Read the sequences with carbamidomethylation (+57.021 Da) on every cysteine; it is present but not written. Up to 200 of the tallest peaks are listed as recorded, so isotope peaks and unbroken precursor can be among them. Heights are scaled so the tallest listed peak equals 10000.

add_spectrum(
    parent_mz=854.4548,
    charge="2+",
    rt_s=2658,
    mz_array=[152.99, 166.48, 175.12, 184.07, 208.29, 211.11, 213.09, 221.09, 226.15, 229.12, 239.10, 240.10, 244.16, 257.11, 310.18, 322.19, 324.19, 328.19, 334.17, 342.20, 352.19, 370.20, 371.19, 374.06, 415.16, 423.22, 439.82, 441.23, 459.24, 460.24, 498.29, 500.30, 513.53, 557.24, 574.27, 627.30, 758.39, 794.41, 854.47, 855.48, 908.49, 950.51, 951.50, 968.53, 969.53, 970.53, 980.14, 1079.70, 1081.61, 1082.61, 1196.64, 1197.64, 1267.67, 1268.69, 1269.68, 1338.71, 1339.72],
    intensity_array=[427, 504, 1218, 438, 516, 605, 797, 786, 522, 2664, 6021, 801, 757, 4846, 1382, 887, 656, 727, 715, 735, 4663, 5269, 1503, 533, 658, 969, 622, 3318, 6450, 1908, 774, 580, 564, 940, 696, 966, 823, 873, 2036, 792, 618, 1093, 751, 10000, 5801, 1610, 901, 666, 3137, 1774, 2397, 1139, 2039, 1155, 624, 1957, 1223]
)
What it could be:
* [+26.0157]-ETLAADIPLAIDHFR - highly likely
Modified residues: an acetaldehyde adduct on the N-terminus
Bond coverage: 11 of 14
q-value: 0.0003
From protein: Aldehyde dehydrogenase (Fjoh_2967, A5FFM7)
Matched peaks:
175.12,y1
322.19,y2
459.24,y3
574.27,y4
758.39,y6
968.53,y8
1081.61,y9
1196.64,y10
1267.67,y11
1338.71,y12
257.11,b2
370.20,b3
441.23,b4
627.30,b6
950.51,b9
557.24,y4-NH3
951.50,y8-NH3
239.10,b2-H2O
352.19,b3-H2O
423.22,b4-H2O
229.12,a2
342.20,a3
371.19,internal LAAD
240.10,b2-H2O iso1
460.24,y3 iso1
969.53,y8 iso1
970.53,y8 iso2
1082.61,y9 iso1
1197.64,y10 iso1
1339.72,y12 iso1

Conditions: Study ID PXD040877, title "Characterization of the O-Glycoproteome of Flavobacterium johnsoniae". The sample analysed here came from Flavobacterium johnsoniae UW101. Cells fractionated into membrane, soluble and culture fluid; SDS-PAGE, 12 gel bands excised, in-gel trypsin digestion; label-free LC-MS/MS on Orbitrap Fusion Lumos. Recorded for this sample: strain: UW101; material: soluble fraction; extract: SDS-PAGE gel bands, trypsin digest. The peptides result from digestion with trypsin. Mass spectrometer used: Orbitrap Fusion Lumos.